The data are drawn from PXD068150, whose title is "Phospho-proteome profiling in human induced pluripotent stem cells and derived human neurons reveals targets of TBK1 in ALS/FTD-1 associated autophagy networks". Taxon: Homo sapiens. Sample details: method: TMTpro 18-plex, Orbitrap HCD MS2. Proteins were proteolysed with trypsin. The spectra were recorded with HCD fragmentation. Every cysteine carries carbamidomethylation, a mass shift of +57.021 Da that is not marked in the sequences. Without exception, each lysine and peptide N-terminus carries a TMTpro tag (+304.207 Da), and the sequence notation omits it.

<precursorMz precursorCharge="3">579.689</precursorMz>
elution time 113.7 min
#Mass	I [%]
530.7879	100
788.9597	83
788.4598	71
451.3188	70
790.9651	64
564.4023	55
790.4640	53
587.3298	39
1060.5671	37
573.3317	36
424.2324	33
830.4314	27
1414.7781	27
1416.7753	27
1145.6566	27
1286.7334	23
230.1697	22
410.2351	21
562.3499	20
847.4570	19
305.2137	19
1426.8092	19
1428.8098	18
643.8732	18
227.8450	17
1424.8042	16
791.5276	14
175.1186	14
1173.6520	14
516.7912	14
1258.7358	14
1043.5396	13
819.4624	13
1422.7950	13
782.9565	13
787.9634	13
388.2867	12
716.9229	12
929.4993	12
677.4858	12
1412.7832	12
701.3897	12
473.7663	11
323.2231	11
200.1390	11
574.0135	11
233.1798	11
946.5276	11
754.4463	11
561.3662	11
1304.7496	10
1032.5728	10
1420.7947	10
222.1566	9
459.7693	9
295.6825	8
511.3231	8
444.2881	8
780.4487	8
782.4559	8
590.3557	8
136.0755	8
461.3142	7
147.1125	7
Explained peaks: 295.6825 b2++ | 305.2137 whole tag | 424.2324 b4++ | 451.3188 y1 | 461.3142 b1 | 473.7663 b5++ | 530.7879 b6++ | 564.4023 y2 | 573.3317 b2-NH3 | 574.0135 precursor-NH3+++ | 587.3298 b7++ | 590.3557 b2 | 643.8732 b8++ | 677.4858 y3 | 701.3897 b3-NH3 | 791.5276 y4 | 819.4624 a4 | 830.4314 b4-NH3 | 847.4570 b4 | 929.4993 b5-NH3 | 946.5276 b5 | 1032.5728 a6 | 1043.5396 b6-NH3 | 1060.5671 b6 | 1145.6566 a7 | 1173.6520 b7 | 1258.7358 y8-H2O | 1286.7334 b8
Proposed peptide: REQEVNILK - almost certain
Mods: only the fixed ones | Formula: C64[13C]14H135N17[15N]4O22 | Calculated monoisotopic mass: 1736.0442 Da | Share of listed intensity explained: 49% | Backbone bonds with an ion: 7 of 8 | Protein: Myosin-9 (MYH9, P35579) | Protein's organism: Homo sapiens